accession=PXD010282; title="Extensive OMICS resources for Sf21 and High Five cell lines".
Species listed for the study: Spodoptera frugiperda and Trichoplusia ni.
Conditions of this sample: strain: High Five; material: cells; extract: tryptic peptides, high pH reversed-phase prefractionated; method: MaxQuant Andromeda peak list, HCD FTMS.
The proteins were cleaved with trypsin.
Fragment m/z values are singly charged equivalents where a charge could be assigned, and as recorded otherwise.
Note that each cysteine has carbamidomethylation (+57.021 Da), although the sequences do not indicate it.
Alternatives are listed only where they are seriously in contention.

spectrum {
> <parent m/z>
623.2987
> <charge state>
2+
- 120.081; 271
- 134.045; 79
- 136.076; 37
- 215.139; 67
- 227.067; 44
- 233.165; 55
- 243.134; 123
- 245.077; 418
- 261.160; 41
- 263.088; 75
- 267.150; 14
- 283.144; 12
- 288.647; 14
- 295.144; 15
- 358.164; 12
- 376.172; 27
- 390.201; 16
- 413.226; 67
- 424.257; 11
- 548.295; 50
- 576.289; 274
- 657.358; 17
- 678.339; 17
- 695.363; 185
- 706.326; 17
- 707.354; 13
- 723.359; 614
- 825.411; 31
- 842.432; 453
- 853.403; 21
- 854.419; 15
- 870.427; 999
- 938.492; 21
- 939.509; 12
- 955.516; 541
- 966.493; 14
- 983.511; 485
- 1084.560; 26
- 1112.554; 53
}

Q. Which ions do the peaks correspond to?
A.
- 134.045: y1+ +D
- 263.088: y2+ +E
- 376.172: y3+ +L
- 413.226: b4+
- 576.289: b5+ +Y
- 288.647: b5++
- 723.359: b6+ +F
- 870.427: b7+ +F
- 983.511: b8+ +L
- 1112.554: b9+ +E
- 245.077: y2-H2O+
- 358.164: y3-H2O+
- 706.326: b6-NH3+
- 853.403: b7-NH3+
- 966.493: b8-NH3+
- 548.295: a5+
- 695.363: a6+
- 842.432: a7+
- 955.516: a8+
- 1084.560: a9+
- 215.139: int(LE-CO)
- 233.165: int(FL-CO)
- 243.134: int(LE)
- 261.160: int(FL)
- 267.150: int(FF-CO)
- 295.144: int(FF)
- 390.201: int(FLE)
- 120.081: immonium F
- 136.076: immonium Y

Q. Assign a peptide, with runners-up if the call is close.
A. RAGQYFFLED
How sure: secure, 99%

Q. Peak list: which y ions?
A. y1, y2 and y3.